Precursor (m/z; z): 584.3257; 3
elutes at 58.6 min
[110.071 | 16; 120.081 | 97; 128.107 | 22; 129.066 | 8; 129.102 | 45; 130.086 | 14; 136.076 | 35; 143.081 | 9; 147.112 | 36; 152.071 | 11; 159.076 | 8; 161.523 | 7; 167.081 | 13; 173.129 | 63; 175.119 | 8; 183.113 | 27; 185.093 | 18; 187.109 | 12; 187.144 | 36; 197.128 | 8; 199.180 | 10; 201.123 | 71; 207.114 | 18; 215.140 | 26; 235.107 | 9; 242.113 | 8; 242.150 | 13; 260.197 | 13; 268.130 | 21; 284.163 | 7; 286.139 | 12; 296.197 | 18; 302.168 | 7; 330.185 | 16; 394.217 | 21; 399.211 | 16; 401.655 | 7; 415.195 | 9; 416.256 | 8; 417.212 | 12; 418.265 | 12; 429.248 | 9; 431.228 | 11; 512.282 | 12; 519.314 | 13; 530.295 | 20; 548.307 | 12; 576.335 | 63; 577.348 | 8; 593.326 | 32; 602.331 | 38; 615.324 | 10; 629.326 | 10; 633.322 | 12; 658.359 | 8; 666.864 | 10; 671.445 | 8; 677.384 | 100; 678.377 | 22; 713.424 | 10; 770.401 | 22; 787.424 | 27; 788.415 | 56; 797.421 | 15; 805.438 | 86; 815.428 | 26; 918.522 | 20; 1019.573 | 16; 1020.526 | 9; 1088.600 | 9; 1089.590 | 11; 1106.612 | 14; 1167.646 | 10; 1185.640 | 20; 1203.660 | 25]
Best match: VTLSFPSTLQTGTGTLK 99%
Calculated monoisotopic mass: 1749.9513 Da; Precursor mass error: +2.3 ppm; Bonds covered: 12 of 16; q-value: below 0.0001
Fragment ions: 147.112 y1+ | 260.197 y2+ | 418.265 y4+ | 519.314 y5+ | 576.335 y6+ | 677.384 y7+ | 805.438 y8+ | 918.522 y9+ | 1019.573 y10+ | 1106.612 y11+ | 1203.660 y12+ | 602.331 y12++ | 201.123 b2+ | 548.307 b5+ | 129.102 y1-H2O+ | 130.086 y1-NH3+ | 330.185 y7-H2O++ | 787.424 y8-H2O+ | 788.415 y8-NH3+ | 394.217 y8-H2O++ | 1088.600 y11-H2O+ | 1089.590 y11-NH3+ | 1185.640 y12-H2O+ | 593.326 y12-H2O++ | 666.864 y13-H2O++ | 183.113 b2-H2O+ | 296.197 b3-H2O+ | 530.295 b5-H2O+ | 815.428 b8-H2O+ | 173.129 a2+ | 159.076 int(TG) | 167.081 int(PS-H2O) | 185.093 int(PS) | 187.144 int(TL-CO) | 197.128 int(TL-H2O) | 207.114 int(SF-CO) | 215.140 int(TL) | 235.107 int(SF) | 242.150 int(LQ) | 268.130 int(PST-H2O) | 286.139 int(PST) | 120.081 immonium F

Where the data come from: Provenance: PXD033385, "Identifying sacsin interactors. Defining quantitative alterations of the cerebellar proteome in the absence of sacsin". Species listed for the study: Homo sapiens and Mus musculus. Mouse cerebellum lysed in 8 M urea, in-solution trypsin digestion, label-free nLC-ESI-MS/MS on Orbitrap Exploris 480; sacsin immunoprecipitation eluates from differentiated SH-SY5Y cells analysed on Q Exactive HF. Recorded for this sample: strain: C57BL/6; material: cerebellum; genotype: Sacs knockout; extract: whole tissue lysate (8 M urea); method: Orbitrap Exploris 480. Digested with trypsin. Ions fragmented via HCD.